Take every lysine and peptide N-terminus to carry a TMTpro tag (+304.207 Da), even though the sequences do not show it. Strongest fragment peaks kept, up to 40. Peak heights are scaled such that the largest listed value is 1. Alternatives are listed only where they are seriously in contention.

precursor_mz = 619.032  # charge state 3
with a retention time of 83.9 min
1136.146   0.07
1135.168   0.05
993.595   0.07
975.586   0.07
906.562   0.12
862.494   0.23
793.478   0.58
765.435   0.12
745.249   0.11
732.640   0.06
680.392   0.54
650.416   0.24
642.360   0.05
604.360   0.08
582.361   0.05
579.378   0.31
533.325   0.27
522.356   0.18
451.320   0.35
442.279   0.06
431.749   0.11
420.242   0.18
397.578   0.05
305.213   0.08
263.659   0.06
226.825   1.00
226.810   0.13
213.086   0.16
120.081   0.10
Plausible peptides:
* DIFLLSPDAGAK (99%)
PTMs: only the fixed ones | Formula: C73[13C]14H141N15[15N]4O24 | Calculated mass: 1854.0748 Da | Explained intensity: 68% | Observed mass: 1854.074 Da | Order not shown by the fragments: none
Ion assignments:
  120.08 imm. F
  213.09 PD internal
  305.21 cleaved tag
  420.24 b1
  431.75 y6(2+)
  451.32 y1
  522.36 y2
  533.33 b2
  579.38 y3
  650.42 y4
  680.39 b3
  765.44 y5
  793.48 b4
  862.49 y6
  906.56 b5
  975.59 b6-18
  993.60 b6

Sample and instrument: The proteins underwent trypsin digestion. Recorded on Orbitrap Fusion Lumos.